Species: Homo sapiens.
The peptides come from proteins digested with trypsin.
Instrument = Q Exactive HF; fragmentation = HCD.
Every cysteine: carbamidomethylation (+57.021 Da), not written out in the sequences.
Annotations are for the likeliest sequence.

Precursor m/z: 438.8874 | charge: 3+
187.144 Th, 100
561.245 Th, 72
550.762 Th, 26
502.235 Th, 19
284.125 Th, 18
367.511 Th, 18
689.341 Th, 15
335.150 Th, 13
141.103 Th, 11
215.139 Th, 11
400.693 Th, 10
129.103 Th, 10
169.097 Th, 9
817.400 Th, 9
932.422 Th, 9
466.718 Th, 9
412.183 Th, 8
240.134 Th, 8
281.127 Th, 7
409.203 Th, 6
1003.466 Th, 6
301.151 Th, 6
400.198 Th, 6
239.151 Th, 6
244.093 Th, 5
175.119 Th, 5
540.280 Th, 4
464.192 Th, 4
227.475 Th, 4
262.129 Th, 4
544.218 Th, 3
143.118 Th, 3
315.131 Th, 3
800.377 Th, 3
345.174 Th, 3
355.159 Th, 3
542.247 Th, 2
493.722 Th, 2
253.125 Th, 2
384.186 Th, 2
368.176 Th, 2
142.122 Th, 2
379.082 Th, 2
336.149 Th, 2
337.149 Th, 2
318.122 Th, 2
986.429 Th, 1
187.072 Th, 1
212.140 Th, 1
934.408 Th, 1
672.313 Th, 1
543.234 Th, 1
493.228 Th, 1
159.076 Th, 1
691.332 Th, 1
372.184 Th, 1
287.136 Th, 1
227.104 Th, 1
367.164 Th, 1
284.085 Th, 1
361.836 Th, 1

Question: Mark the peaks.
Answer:
ion	m/z
int PA-CO	141.103
int AD-CO	159.076
int PA	169.097
y(1)	175.119
int AD	187.072
a(2)	187.144
b(2)	215.139
int PE	227.104
int DQ	244.093
y(4)^2	281.127
int PAD	284.125
int ADQ	315.131
y(2)-NH3	318.122
y(2)	335.150
y(5)^2	345.174
y(9)^3	367.511
y(6)-H2O^2	400.198
y(6)-NH3^2	400.693
y(6)^2	409.203
int PADQ	412.183
y(3)	464.192
y(7)^2	466.718
y(8)-H2O^2	493.228
y(8)-NH3^2	493.722
y(8)^2	502.235
int PADQK	540.280
y(9)-NH3^2	542.247
y(4)-H2O	543.234
y(4)-NH3	544.218
y(9)^2	550.762
y(4)	561.245
y(5)-NH3	672.313
y(5)	689.341
y(6)-NH3	800.377
y(6)	817.400
y(7)	932.422
y(8)-NH3	986.429
y(8)	1003.466

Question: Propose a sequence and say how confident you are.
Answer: TLPADQKPECR (confident, 99%)